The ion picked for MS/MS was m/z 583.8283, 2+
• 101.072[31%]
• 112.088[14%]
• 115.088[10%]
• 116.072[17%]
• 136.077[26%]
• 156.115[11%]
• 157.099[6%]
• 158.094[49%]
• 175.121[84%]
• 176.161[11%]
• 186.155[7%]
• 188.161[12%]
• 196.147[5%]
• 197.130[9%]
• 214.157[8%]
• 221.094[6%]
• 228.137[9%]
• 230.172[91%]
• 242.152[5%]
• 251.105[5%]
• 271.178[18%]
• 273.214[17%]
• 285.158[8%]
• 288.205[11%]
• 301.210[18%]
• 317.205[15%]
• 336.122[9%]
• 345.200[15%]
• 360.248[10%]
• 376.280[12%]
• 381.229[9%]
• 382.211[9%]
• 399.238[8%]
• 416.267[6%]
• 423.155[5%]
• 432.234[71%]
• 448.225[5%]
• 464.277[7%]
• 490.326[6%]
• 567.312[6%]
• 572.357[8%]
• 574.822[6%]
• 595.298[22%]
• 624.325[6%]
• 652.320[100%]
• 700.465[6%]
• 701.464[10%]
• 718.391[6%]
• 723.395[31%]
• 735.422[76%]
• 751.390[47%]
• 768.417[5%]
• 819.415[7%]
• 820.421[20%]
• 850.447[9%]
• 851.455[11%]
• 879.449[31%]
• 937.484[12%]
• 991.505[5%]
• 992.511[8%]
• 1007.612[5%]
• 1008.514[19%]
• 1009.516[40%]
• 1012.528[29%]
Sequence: [TMT6plex]-SDYGVQLR
How sure: 99%
Could also be: none close
PTMs: a TMT 6/10/11-plex tag on the N-terminus; Molecular formula: C48[13C]4H84N13[15N]O16; Precursor mass error: +10.8 ppm; Share of listed intensity explained: 70%; Backbone bonds with an ion: 7 of 7; Precursor neutral mass: 1165.642 Da; Specificity: one end was not made by the enzyme; Residues the ladder does not order: none
Identified fragments:
101.072  imm. Q
112.088  imm. R-NH3
136.077  imm. Y
157.099  internal GV
158.094  y1-NH3
175.121  y1
214.157  internal QL-CO
221.094  internal YG
228.137  internal VQ
230.172  cleaved tag
242.152  internal QL
271.178  y2-NH3
285.158  internal GVQ
288.205  y2
317.205  b1
336.122  internal DYG
399.238  y3-NH3
416.267  y3
432.234  b2
448.225  internal YGVQ
572.357  y5
574.822  parent-H2O²⁺
595.298  b3
624.325  a4
652.320  b4
718.391  y6-NH3
723.395  a5
735.422  y6
751.390  b5
850.447  y7
851.455  a6
879.449  b6

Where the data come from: The sample was digested using trypsin. Precursors were fragmented using HCD.